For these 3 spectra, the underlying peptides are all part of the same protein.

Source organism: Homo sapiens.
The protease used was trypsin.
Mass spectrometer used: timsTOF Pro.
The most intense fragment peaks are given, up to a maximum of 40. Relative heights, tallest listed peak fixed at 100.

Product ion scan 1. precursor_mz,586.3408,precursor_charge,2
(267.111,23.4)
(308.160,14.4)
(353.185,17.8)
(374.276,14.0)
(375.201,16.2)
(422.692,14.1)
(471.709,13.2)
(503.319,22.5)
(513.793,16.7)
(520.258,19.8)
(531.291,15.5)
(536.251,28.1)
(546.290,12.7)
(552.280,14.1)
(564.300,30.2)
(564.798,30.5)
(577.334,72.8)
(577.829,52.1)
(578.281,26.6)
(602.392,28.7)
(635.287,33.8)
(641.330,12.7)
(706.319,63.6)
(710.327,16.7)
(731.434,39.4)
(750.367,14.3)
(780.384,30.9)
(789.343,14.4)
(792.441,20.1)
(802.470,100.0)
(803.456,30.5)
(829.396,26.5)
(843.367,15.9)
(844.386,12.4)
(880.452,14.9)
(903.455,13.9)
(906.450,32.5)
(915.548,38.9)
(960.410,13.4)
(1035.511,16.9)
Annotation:
374.276: y3
503.319: y4
602.392: y5
731.434: y6
802.470: y7
915.548: y8
513.793: y9-NH3++
353.185: b3-NH3
552.280: b5-H2O
780.384: b7-H2O
880.452: b8-NH3
577.334: prec-H2O++
577.829: prec-NH3++
Putative peptide: QQLAEVEVKK
Probability correct: 0.99

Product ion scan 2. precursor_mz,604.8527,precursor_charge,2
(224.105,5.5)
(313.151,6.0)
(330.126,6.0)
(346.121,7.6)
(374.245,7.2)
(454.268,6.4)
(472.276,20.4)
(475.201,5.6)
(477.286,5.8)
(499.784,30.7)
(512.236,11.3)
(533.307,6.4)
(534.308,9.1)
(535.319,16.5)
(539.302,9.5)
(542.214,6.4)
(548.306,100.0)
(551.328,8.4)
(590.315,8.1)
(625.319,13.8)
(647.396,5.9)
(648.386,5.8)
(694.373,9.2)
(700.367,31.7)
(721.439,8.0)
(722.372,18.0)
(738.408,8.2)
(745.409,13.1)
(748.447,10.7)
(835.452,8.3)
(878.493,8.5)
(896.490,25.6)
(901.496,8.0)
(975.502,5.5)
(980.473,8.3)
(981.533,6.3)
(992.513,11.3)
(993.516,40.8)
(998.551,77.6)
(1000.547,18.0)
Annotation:
374.245: y3
745.409: y6
901.496: y8
998.551: y9
499.784: y9++
548.306: y10++
722.372: b7
835.452: b8
981.533: y9-NH3
539.302: y10-H2O++
694.373: a7
512.236: internal PGVEE
625.319: internal PGVEEL
Putative peptide: LPPGVEELLNK
Probability correct: 0.99

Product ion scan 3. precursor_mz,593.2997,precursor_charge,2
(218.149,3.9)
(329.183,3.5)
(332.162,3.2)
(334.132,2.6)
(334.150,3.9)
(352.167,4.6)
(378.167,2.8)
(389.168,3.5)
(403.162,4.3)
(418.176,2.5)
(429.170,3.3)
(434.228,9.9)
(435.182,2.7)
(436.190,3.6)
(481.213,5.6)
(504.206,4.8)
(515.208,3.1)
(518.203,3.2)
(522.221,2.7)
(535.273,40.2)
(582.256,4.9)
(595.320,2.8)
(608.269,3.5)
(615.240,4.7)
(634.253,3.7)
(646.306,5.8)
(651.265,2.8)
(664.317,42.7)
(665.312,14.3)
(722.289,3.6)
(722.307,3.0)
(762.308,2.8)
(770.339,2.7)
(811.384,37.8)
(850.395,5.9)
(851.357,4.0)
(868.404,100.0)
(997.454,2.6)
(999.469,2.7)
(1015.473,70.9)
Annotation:
218.149: y2
434.228: y4
535.273: y5
664.317: y6
811.384: y7
868.404: y8
1015.473: y9
329.183: y3-H2O
646.306: y6-H2O
850.395: y8-H2O
997.454: y9-H2O
352.167: internal FGF
378.167: internal FET
389.168: internal TSEA
Putative peptide: AVFGFETSEAK
Probability correct: 0.99

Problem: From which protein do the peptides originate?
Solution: Major vault protein (MVP, Q14764).

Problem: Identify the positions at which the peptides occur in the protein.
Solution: LPPGVEELLNK (419-429), AVFGFETSEAK (602-612), QQLAEVEVKK (785-794).

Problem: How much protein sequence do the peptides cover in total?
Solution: 32/893 residues (4%).